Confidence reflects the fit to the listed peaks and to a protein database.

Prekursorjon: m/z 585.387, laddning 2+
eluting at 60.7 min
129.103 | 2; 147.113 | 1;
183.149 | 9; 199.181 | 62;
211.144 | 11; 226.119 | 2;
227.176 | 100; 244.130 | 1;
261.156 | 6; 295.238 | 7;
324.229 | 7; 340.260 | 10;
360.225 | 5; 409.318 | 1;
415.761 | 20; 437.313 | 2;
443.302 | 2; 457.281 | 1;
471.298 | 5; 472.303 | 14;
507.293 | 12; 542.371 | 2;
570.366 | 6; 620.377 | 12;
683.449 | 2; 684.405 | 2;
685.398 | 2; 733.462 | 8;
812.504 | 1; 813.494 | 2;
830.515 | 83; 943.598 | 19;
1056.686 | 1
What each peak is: y1 +K (147.113) | y2 +N (261.156) | y3 +V (360.225) | y4 +F (507.293) | y5 +I (620.377) | y6 +L (733.462) | y7 +P (830.515) | y7^2+ (415.761) | y8 +L (943.598) | y8^2+ (472.303) | y9 +L (1056.686) | b2 +LL (227.176) | b3 +L (340.260) | b4 +P (437.313) | y1-H2O (129.103) | y2-NH3 (244.130) | y7-NH3 (813.494) | a2 (199.181) | a4 (409.318) | int. LP-CO (183.149) | int. LP (211.144) | int. LLP (324.229) | int. PLIF (471.298) | int. PLIFV (570.366) | int. PLIFVN (684.405)
Peptide: LLLPLIFVNK
Probability correct: 99%
Modified residues: none
Bond coverage: 9 of 9
Protein match: P3 protein (SLC10A3, P09131)
Position in protein: 195-204
Protein's organism: Homo sapiens
Measured neutral mass: 1168.759 Da
Residues whose order the peaks leave open: none

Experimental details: The sample analysed here came from Homo sapiens. The fragmentation method was HCD.